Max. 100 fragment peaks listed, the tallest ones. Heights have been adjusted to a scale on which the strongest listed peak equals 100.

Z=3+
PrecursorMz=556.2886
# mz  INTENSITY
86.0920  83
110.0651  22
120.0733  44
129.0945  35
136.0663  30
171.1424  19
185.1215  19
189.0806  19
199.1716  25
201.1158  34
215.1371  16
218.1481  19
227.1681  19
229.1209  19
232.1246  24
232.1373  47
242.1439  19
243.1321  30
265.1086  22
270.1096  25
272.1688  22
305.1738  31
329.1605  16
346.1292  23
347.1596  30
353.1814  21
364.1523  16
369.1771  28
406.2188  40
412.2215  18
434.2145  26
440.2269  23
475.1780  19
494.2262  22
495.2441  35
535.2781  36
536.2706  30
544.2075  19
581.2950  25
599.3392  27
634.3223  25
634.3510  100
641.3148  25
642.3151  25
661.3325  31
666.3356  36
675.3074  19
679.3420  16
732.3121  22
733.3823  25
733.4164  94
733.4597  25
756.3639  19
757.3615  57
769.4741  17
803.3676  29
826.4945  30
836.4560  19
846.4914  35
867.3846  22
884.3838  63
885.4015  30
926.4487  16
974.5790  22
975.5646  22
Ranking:
1. EYAESIGAIVVETSAK | highly likely
Modified residues: none | Theoretical neutral mass: 1665.8461 Da | Error: -1.3 ppm | Explained intensity: 21% | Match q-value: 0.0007 | Protein match: Ras-related protein Rab-31 (RAB31, Q13636) | Location: 136-151 | Neutral mass: 1665.844 Da
Peak assignments: 218.1481 -> y2, 364.1523 -> b3, 475.1780 -> b4-18, 535.2781 -> y5, 634.3510 -> y6, 675.3074 -> b6-18, 732.3121 -> b7-18, 733.4164 -> y7, 803.3676 -> b8-18, 846.4914 -> y8

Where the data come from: The material is from Homo sapiens. Recorded for this sample: strain: TIG-120; material: dermal fibroblast cells. Protein digestion was performed with trypsin. The mass spectrometer was TripleTOF 5600.